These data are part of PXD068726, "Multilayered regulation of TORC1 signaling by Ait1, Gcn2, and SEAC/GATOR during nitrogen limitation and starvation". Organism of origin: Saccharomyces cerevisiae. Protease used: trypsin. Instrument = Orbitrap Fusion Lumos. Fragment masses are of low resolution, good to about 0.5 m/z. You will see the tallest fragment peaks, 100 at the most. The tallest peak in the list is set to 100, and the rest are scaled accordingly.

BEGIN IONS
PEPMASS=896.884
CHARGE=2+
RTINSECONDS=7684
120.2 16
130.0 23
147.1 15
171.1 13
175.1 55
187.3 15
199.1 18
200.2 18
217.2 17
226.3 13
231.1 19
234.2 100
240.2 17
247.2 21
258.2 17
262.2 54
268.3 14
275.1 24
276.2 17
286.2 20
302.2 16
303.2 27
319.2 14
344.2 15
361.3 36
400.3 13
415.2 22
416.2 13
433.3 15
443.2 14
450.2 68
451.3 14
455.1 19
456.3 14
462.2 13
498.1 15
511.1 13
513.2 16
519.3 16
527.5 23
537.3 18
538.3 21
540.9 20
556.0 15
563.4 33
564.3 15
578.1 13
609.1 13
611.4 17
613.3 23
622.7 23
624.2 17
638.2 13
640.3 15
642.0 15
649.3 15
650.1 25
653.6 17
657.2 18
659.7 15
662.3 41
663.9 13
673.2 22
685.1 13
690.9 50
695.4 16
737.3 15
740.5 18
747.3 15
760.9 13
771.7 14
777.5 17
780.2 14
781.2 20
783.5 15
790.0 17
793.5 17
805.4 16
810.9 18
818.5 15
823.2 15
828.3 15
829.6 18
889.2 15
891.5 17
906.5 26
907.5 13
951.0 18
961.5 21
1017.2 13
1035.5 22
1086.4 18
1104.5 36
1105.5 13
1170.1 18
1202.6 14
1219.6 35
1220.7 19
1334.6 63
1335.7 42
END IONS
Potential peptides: {"NFVDDS[+79.9663]EEDVIFQR": 0.99}
PTMs: phosphorylation on S6 | Formula: C74H110N19O31P | Intensity explained: 38% | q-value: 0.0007 | Organism: Saccharomyces cerevisiae | Neutral mass: 1791.753 Da
Peak labels: {"y1": 175.1, "y2": 303.2, "y3": 450.2, "y4": 563.4, "y5": 662.3, "y6": 777.5, "y7": 906.5, "y8": 1035.5, "y9": 1202.6, "b2": 262.2, "b3": 361.3, "y2-NH3": 286.2, "y9-H3PO4": 1104.5, "y10-H3PO4": 1219.6, "y11-H3PO4": 1334.6, "b3-NH3": 344.2, "a2": 234.2, "Imm-F": 120.2, "y3 13C": 451.3, "y4 13C": 564.3, "y7 13C": 907.5, "y9-H3PO4 13C": 1105.5, "y10-H3PO4 13C": 1220.7, "y11-H3PO4 13C": 1335.7}